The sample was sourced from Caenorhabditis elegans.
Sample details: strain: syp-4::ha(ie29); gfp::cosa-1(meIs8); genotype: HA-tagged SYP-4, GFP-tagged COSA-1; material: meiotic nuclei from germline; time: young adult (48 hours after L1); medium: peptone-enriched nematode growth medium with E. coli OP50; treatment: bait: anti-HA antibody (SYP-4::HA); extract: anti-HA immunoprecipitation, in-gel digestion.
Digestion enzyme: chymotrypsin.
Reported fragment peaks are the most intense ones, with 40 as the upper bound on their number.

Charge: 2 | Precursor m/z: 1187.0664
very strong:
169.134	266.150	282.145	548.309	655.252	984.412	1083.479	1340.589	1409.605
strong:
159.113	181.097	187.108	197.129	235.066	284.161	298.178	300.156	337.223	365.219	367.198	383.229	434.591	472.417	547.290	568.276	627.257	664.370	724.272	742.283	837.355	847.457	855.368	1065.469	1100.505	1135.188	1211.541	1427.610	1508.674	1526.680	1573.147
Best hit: DMVDGHSIEVQESVPTTPVSVF (very likely, 90%)
Mass error: -1.0 ppm
Cleavages seen: 10 of 21
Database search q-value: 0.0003
Protein match: Uncharacterized protein (C46A5.6, Q18650)
Position in protein: 24-45
Order taken from the database: D1-H6, P15-T17, P18-F22
Annotated peaks:
* 548.309 = y5
* 847.457 = y8
* 655.252 = b6
* 742.283 = b7
* 855.368 = b8
* 984.412 = b9
* 1083.479 = b10
* 1211.541 = b11
* 1340.589 = b12
* 1427.610 = b13
* 1526.680 = b14
* 724.272 = b7-H2O
* 837.355 = b8-H2O
* 1065.469 = b10-H2O
* 1409.605 = b13-H2O
* 1508.674 = b14-H2O
* 627.257 = a6
* 159.113 = int(SV-CO)
* 169.134 = int(VP-CO)
* 187.108 = int(SV)
* 197.129 = int(VP)
* 266.150 = int(SVP-H2O)
* 282.145 = int(PTT-H2O)
* 284.161 = int(SVP)
* 298.178 = int(VPT)
* 300.156 = int(PTT)
* 383.229 = int(PVSV)